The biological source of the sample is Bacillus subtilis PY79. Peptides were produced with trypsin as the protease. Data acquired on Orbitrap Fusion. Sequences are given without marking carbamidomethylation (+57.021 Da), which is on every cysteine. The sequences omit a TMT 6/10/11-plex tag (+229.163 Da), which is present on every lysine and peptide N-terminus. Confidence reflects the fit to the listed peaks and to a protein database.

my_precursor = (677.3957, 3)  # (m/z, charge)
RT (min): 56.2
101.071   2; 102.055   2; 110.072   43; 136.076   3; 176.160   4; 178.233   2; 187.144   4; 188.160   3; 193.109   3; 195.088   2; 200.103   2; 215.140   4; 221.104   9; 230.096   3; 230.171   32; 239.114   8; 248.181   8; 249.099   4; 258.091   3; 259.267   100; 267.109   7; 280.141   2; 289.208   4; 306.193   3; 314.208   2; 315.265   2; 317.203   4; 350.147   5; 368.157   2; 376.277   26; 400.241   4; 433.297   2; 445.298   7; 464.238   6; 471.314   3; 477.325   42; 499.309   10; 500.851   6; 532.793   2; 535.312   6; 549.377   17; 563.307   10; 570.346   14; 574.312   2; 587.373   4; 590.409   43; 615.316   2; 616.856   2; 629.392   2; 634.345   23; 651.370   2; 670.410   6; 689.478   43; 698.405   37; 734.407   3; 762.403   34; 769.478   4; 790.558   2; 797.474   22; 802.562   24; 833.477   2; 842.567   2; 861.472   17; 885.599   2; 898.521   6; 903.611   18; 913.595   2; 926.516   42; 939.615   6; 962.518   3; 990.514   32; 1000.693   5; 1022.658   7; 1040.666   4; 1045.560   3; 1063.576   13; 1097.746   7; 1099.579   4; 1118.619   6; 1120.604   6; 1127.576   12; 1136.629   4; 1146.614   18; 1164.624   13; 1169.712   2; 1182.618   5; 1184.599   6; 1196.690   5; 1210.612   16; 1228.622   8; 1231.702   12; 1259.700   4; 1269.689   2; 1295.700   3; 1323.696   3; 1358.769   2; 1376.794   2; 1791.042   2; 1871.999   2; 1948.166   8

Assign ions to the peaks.
376.28 is y1, 477.33 is y2, 590.41 is y3, 689.48 is y4, 802.56 is y5, 903.61 is y6, 1040.67 is y7, 1169.71 is y8, 317.20 is b1, 464.24 is b2, 563.31 is b3, 634.35 is b4, 762.40 is b5, 861.47 is b6, 990.51 is b7, 1127.58 is b8, 1228.62 is b9, 885.60 is y6-H2O, 1022.66 is y7-H2O, 400.24 is b2-CH4SO, 499.31 is b3-CH4SO, 570.35 is b4-CH4SO, 698.41 is b5-CH4SO, 797.47 is b6-CH4SO, 926.52 is b7-CH4SO, 1063.58 is b8-CH4SO, 1164.62 is b9-CH4SO, 1210.61 is b9-H2O, 1323.70 is b10-H2O, 289.21 is a1, 535.31 is a3, 734.41 is a5, 833.48 is a6, 962.52 is a7, 1099.58 is a8, 187.14 is internal TI-CO, 200.10 is internal AQ, 215.14 is internal TI, 221.10 is internal HT-H2O, 239.11 is internal HT, 249.10 is internal EH-H2O, 267.11 is internal EH, 314.21 is internal TIV, 350.15 is internal EHT-H2O, 368.16 is internal EHT, 101.07 is imm Q, 102.06 is imm E, 110.07 is imm H, 230.17 is cleaved tag

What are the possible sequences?
* SM[Oxidation]VAQVEHTIVITK (prob. 0.99)

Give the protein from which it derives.
Methionine aminopeptidase 2 (mapB, O34484), residues 227 to 240.

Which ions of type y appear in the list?
y1, y2, y3, y4, y5, y6, y7 and y8.

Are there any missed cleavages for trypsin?
Count: 0.

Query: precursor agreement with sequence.
The m/z should be 677.3955 in theory, so the error is +0.3 ppm.